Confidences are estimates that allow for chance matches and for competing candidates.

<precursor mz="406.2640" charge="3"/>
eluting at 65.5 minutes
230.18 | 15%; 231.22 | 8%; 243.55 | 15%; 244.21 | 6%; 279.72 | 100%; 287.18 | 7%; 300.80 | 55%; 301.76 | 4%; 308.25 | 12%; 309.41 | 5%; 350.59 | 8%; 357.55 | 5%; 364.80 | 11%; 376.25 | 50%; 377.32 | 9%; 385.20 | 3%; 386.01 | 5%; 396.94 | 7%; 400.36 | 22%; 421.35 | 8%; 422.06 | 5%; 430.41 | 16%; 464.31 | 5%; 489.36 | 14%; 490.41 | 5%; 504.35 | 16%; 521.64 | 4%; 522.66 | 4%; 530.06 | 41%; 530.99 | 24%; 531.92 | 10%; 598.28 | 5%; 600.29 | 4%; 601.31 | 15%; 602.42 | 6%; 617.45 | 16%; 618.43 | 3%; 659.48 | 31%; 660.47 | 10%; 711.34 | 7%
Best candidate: [TMT6plex]-DRVIGAK[TMT6plex], probability 85%
Calculated monoisotopic mass: 1215.7705 Da
Precursor mass error: -0.3 ppm
Explained intensity: 32%
Cleavages seen: 4 of 6
Protein: ATP-binding cassette sub-family A member 13 (ABCA13, Q86UQ4)
Location: 4480-4486
Order not shown by the fragments: D1-V3
Marked peaks: 300.80 b3++, 376.25 y1, 377.32 y1 isotope, 386.01 b5++, 400.36 p-H2O+++, 421.35 b6++, 504.35 y3, 600.29 b3, 617.45 y4, 618.43 y4 isotope

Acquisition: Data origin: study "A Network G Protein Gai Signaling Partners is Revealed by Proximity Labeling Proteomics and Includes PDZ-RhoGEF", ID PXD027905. The sample originates from Homo sapiens. Reduction with DTT, chloroacetamide alkylation, trypsin digestion, C18 desalting, TMT10plex labeling, pooled, high-pH reversed-phase fractionation into 8 fractions; nano-LC C18 50 cm, Orbitrap Fusion, multinotch SPS-MS3 quantitation. For digestion, trypsin was used. Setup: Orbitrap Fusion, CID. Fragment masses are of low resolution, good to about 0.5 m/z.